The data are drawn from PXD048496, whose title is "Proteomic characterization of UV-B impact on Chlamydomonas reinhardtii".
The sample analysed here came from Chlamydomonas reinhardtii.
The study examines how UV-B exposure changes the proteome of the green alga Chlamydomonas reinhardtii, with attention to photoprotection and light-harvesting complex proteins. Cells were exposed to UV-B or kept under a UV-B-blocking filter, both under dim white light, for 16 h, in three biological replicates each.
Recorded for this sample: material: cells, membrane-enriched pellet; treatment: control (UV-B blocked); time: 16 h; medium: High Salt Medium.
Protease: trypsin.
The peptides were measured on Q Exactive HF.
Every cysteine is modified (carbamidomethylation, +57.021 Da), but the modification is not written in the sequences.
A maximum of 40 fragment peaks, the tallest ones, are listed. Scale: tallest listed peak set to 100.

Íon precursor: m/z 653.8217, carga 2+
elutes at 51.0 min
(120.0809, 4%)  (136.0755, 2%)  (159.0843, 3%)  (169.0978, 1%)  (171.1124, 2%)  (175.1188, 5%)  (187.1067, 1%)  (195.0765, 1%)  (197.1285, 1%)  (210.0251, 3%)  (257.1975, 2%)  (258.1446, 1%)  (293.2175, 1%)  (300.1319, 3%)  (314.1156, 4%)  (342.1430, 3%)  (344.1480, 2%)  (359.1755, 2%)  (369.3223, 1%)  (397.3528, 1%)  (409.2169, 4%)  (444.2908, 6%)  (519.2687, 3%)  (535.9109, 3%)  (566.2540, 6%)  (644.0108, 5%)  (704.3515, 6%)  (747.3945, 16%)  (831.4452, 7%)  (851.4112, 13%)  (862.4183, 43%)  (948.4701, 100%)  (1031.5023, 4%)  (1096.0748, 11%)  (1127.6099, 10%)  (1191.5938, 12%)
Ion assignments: {"immonium F": 120.0809, "y1+": 175.1188, "b2-NH3+": 195.0765, "b3-NH3+": 342.1430, "b3+": 359.1755, "y4+": 519.2687, "y6+": 704.3515, "y7+": 851.4112, "y8+": 948.4701}
Top candidate: NPFPFGQCLAR
ID confidence: 99%
Modifications: only the fixed ones
Molecular formula: C59H87N17O15S
Calculated monoisotopic mass: 1305.6288 Da
Error: +0.0 ppm
Matched intensity: 47%
Bond coverage: 5 of 10
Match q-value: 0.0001
Protein: Pherophorin domain-containing protein (CHLRE_03g192201v5, A0A2K3DYD2)
Organism: Chlamydomonas reinhardtii